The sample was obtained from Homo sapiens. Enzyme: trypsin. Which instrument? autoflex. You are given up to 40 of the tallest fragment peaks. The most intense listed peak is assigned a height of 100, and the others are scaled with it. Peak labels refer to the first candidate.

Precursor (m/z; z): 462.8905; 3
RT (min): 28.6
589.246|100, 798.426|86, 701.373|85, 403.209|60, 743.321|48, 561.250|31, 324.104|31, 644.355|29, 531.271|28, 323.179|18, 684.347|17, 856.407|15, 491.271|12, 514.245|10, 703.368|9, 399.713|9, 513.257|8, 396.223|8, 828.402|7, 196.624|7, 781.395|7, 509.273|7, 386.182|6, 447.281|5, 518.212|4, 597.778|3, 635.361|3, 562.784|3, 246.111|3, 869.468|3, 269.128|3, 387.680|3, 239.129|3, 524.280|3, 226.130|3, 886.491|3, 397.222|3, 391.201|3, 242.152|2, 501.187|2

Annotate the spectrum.
226.13 (b_2-98), 323.18 (b_3-98), 324.10 (b_2), 386.18 (y_3-17), 391.20 (y_7-17^2), 396.22 (int(PGLQ)), 399.71 (y_7^2), 403.21 (y_3), 491.27 (b_5-98), 501.19 (b_4-17), 513.26 (y_4-18), 514.25 (y_4-17), 518.21 (b_4), 531.27 (y_4), 561.25 (a_5), 589.25 (b_5), 597.78 (b_11-18^2), 644.36 (y_5), 684.35 (y_6-17), 701.37 (y_6), 743.32 (b_7), 781.40 (y_7-17), 798.43 (y_7), 856.41 (b_8), 869.47 (y_8), 886.49 (b_9-98)

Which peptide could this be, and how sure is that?
RS[Phospho]PPAPGLQPMR
Posterior probability: 99%
Next best: none in contention

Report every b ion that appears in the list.
b2, b4, b5, b7 and b8.

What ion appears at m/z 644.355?
The peak at m/z 644.355 comes from y_5, that is, the last 5 residues (LQPMR), charge 1+.

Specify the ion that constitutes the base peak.
m/z 589.246 is identified as b_5, representing the first 5 residues (RSPPA), charge 1+.